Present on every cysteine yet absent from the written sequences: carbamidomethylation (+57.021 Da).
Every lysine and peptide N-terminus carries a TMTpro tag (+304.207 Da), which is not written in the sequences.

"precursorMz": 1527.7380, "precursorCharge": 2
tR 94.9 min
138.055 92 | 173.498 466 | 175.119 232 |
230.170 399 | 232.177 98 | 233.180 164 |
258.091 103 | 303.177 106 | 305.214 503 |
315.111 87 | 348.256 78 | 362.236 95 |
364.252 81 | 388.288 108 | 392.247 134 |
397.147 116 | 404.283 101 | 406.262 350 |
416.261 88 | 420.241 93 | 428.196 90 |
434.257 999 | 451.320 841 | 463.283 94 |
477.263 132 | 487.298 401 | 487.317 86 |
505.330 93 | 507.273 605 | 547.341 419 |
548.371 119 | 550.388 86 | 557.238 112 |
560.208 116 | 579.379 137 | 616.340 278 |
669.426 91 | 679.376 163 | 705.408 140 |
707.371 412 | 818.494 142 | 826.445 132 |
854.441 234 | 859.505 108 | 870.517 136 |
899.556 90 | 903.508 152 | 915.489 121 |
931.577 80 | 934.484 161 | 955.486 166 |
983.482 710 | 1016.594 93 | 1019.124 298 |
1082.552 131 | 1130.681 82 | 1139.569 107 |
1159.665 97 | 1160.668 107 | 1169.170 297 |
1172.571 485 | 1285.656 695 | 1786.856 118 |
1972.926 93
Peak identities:
175.119: y1
303.177: y2
416.261: y3
487.298: y4
616.340: y5
915.489: y8
1172.571: y10
1285.656: y11
1786.856: y16
1972.926: y18
434.257: b1
547.341: b2
707.371: b3
854.441: b4
983.482: b5
1082.552: b6
1139.569: b7
406.262: a1
679.376: a3
826.445: a4
955.486: a5
258.091: PC internal
315.111: PCG internal
428.196: LPCG internal
557.238: PCGLE internal
305.214: whole tag
Suggested sequence: ELCFEVGEGESLDLPCGLEEAIQR 99%
Mods: only the fixed ones
Formula: C124[13C]7H209N31[15N]2O46S2
Monoisotopic mass: 3053.4646 Da
Error: -1.0 ppm
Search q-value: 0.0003
Taxon: Rattus norvegicus
Observed mass: 3053.461 Da
Order not shown by the fragments: G9-D13, P15-C16, G17-E19

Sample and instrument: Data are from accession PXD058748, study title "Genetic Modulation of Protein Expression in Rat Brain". The sample was sourced from Rattus norvegicus. Conditions of this sample: material: whole brain. Proteolysis was carried out with trypsin. Fragmentation was carried out by HCD, with Orbitrap Fusion as the instrument.